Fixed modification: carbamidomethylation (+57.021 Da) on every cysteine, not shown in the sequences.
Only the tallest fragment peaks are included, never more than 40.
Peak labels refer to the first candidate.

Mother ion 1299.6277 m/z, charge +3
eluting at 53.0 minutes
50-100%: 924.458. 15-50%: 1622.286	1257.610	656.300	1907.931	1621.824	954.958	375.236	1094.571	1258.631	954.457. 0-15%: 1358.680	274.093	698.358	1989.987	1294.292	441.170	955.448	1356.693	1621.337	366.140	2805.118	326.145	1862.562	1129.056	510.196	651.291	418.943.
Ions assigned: y3 = 375.24, y6 = 698.36, y8 = 924.46, y10 = 1094.57, y11 = 1257.61, y12 = 1356.69, y17 = 1907.93, y17++ = 954.46, b3 = 326.15, b4 = 441.17, b6 = 656.30, b19 = 1989.99, b5-H2O = 510.20, internal PGMEHV = 651.29, y17++ M+1 = 954.96
First choice: THSDSKPYGPTSVGLDFSLPGMEHVYGIPEHADSLR
ID confidence: 90%
Mass error: +3.5 ppm | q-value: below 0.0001 | Protein: Neutral alpha-glucosidase AB (Ganab, Q8BHN3) | Position in protein: 232-267 | Organism: Mus musculus | Order taken from the database: T1-S3, S5-K6, P7-L19, P20-H24, G27-I28, P29-E30, H31-D33, S34-R36

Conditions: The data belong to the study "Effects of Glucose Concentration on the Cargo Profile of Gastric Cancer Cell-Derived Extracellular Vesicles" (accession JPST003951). Sample: Mus musculus. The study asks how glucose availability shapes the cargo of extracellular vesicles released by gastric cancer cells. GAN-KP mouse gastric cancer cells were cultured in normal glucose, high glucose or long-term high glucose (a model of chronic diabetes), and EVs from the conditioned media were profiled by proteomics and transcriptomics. The sample: strain: GAN-KP gastric cancer cells; material: extracellular vesicles from conditioned medium. Digestion of the proteins employed trypsin. What were the spectra measured on? Q Exactive.